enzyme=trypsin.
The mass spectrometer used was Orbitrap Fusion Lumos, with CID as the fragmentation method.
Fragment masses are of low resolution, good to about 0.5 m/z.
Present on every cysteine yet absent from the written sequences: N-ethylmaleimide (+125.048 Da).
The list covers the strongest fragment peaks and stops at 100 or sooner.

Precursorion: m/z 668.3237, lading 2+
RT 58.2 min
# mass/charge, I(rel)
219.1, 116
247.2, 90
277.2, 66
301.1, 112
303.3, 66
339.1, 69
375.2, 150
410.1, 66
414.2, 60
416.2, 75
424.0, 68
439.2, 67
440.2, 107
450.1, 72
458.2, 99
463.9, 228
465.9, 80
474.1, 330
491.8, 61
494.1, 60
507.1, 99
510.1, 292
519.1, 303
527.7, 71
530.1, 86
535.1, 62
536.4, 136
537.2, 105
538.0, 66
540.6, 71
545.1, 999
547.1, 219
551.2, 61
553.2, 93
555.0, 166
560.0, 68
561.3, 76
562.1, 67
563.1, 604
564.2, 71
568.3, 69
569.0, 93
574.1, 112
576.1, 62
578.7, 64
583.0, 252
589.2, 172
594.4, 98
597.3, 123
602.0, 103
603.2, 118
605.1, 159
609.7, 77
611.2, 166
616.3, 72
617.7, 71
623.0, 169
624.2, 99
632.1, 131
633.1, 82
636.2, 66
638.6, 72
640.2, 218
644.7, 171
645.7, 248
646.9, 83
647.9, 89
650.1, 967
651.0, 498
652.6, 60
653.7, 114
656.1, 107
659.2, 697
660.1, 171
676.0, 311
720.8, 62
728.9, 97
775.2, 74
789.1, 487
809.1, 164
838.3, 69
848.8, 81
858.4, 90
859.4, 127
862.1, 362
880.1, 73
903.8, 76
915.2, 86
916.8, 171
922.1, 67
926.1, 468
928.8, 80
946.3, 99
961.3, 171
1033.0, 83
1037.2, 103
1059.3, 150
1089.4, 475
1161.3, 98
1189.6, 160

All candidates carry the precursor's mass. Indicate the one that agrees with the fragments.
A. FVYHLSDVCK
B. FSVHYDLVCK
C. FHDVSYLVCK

(A)

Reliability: firm, 99%
Peak identities: 219.1 -> a2, 247.2 -> b2, 375.2 -> y2, 410.1 -> b3, 474.1 -> y3, 519.1 -> a4, 545.1 -> y8 2+, 547.1 -> b4, 589.2 -> y4, 659.2 -> precursor-H2O 2+, 676.0 -> y5, 789.1 -> y6, 862.1 -> b7, 926.1 -> y7, 961.3 -> b8, 1089.4 -> y8